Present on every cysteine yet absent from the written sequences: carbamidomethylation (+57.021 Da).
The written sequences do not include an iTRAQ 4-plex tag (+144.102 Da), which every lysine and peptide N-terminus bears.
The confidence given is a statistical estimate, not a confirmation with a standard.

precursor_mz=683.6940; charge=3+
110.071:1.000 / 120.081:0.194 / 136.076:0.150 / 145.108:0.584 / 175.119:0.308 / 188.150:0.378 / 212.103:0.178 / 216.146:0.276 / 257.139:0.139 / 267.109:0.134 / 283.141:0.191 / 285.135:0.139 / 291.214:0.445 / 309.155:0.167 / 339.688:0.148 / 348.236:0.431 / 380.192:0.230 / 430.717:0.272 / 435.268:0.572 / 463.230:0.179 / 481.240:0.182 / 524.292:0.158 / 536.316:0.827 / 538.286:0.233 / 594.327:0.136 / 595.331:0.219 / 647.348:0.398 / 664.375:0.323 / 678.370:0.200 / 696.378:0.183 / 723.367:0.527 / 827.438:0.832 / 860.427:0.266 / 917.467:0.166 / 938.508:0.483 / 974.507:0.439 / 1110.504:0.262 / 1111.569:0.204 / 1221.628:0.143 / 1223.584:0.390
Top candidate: APPNATLEHFYQTSGK
Probability correct: 0.99
Modifications: only the fixed ones
Molecular formula: C87[13C]6H141N23[15N]2O27
Theoretical neutral mass: 2048.0571 Da
Mass error: +1.5 ppm
Protein: Ceramide synthase 2 (Cers2, Q924Z4)
Location: 78-93
Organism: Mus musculus
Peak assignments: imm H = 110.071, y6+ = 827.438, y4+ = 536.316, intact tag = 145.108, y3+ = 435.268, b8+ = 938.508, y1+ = 291.214, y7+ = 974.507, y2+ = 348.236, y5-NH3+ = 647.348, y9-NH3+ = 1223.584, a1+ = 188.150, y5+ = 664.375, b1+ = 216.146, y14-NH3++ = 860.427, b9++ = 538.286, internal LEH = 380.192, b5+ = 595.331, y8+ = 1111.569, b6-H2O+ = 678.370, imm F = 120.081, internal PNA = 283.141, b6+ = 696.378, internal TLEH = 481.240, internal PN = 212.103, internal PPN = 309.155, y15++ = 917.467, b4+ = 524.292, imm Y = 136.076, internal HF = 285.135, internal HF-CO = 257.139, internal PPNATL = 594.327, internal EH = 267.109

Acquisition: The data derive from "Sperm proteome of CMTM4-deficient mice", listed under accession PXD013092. Sample source (organism): Mus musculus. Conditions of this sample: material: sperm; itraq mix: Cmtm4 knockout and wild type. Proteins were digested with trypsin. The data come from Q Exactive.